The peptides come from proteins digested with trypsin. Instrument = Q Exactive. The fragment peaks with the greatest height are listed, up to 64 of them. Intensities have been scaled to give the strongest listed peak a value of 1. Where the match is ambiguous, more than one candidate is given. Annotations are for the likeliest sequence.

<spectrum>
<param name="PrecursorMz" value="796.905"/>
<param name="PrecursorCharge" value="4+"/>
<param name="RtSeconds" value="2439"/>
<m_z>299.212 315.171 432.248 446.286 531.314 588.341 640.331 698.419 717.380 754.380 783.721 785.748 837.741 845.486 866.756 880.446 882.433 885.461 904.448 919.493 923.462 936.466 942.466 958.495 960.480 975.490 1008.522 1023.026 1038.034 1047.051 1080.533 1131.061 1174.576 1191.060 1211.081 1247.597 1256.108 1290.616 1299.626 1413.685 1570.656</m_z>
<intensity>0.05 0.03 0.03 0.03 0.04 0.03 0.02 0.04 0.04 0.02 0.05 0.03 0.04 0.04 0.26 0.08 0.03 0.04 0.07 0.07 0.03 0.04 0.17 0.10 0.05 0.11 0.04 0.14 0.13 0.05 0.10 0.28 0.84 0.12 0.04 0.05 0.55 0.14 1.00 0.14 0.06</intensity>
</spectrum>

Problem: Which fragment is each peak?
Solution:
432.25: y4
531.31: y5 +V
717.38: y7 +GE
880.45: y8 +Y
958.50: y17(2+)
1023.03: y18(2+) +E
1080.53: y19(2+) +D
1131.06: y20(2+) +T
754.38: y20(3+)
1174.58: y21(2+) +S
1256.11: y22(2+) +Y
837.74: y22(3+)
1299.63: y23(2+) +S
866.76: y23(3+)
904.45: y24(3+) +I
923.46: y25(3+) +G
942.47: y26(3+) +G
975.49: y27(3+) +V
936.47: b17(2+)
315.17: y3-H2O
1247.60: y22-NH3(2+)
1290.62: y23-H2O(2+)

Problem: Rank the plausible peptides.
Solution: IFVGGISYSTDEFGLREAFSKYGEVVDAK (0.99)

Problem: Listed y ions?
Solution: y4, y5, y7, y8, y17, y18, y19, y20, y21, y22, y23, y24, y25, y26 and y27.